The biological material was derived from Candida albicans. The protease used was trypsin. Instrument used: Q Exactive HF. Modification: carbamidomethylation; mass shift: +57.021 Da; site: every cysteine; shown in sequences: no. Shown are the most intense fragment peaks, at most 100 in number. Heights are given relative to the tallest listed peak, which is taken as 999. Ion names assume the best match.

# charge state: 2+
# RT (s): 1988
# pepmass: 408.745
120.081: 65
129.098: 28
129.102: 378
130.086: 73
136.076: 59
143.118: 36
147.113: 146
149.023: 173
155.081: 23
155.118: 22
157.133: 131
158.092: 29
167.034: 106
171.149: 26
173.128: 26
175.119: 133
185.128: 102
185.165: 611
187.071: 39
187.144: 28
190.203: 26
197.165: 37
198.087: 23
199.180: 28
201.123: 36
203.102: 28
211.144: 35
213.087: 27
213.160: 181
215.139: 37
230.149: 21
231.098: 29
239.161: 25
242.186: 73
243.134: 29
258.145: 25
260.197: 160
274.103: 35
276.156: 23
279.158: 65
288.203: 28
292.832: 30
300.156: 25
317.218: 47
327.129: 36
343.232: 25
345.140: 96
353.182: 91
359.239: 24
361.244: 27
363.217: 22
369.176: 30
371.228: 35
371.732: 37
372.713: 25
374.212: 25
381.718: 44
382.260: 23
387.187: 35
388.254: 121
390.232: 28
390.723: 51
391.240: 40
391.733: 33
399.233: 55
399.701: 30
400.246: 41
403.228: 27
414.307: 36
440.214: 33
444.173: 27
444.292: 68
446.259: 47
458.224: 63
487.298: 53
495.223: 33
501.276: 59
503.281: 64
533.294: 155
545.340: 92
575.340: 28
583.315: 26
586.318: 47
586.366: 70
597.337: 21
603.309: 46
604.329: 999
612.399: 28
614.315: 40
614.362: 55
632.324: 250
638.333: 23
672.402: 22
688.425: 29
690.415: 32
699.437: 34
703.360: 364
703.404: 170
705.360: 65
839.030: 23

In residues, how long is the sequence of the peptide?
8 residues.

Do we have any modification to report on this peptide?
No, none to report.

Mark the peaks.
| m/z | ion |
|---|---|
| 129.102 | y1-H2O |
| 130.086 | y1-NH3 |
| 147.113 | y1 |
| 185.165 | a2 |
| 213.160 | b2 |
| 242.186 | y2-H2O |
| 258.145 | y5-H2O++ |
| 260.197 | y2 |
| 274.103 | int. SGE |
| 300.156 | int. GEL |
| 343.232 | a4 |
| 345.140 | int. ASGE |
| 371.228 | b4 |
| 387.187 | int. SGEL |
| 446.259 | y4 |
| 533.294 | y5 |
| 586.318 | y6-H2O |
| 604.329 | y6 |
| 703.404 | y7 |

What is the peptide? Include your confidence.
1. IVASGELK (99%)

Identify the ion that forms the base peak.
What appears at m/z 604.329 is y6, namely the last 6 residues (ASGELK), charge 1+.

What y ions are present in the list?
y1, y2, y4, y5, y6 and y7.

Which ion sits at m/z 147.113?
Peak m/z 147.113 -> y1: the last residue (K), charge 1+.

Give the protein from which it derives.
Peptidyl-prolyl cis-trans isomerase (CYP5, A0A1D8PKL0), residues 194 to 201.